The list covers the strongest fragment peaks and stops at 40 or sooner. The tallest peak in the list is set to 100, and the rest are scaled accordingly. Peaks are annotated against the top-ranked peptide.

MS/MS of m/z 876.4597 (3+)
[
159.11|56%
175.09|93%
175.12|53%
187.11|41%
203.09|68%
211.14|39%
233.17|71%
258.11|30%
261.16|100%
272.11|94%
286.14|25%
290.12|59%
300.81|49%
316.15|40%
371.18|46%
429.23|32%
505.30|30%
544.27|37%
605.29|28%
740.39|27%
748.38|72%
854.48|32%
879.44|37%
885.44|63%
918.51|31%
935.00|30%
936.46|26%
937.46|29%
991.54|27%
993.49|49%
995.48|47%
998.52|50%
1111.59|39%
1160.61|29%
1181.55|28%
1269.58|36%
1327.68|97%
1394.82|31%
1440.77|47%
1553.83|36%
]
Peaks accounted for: 505.30 = y5, 748.38 = y8, 885.44 = y9, 998.52 = y10, 1111.59 = y11, 1327.68 = y13, 1440.77 = y14, 1553.83 = y15, 935.00 = y18++, 991.54 = y19++, 203.09 = b2, 290.12 = b3, 1160.61 = y22-H2O++, 272.11 = b3-H2O, 371.18 = b4-H2O, 175.09 = a2, 159.11 = internal SV-CO, 187.11 = internal SV, 258.11 = internal EQ, 316.15 = internal SVE, 429.23 = internal LTDV
Candidates, best first:
  AMSVEQLTDVLISEILHGADGTSIK [99%]
Elemental formula: C113H191N29O40S
Bond coverage: 12 of 24
Protein: N-acetyltaurine hydrolase (Pter, Q63530)
Location: 139-163
Protein's organism: Rattus norvegicus
Measured neutral mass: 2626.357 Da
Order not shown by the fragments: A1-M2, V4-Q6, T8-V10, S13-E14, G18-D20, G21-K25

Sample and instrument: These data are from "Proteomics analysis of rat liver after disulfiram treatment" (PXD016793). The specimen is from Rattus norvegicus. Sample conditions: strain: Sprague-Dawley; material: liver; treatment: none (standard diet alone); dose: 0 mg/kg body weight; medium: standard diet; time: 12 weeks. Cleavage enzyme: trypsin. Mass spectrometer Q Exactive, fragmentation HCD.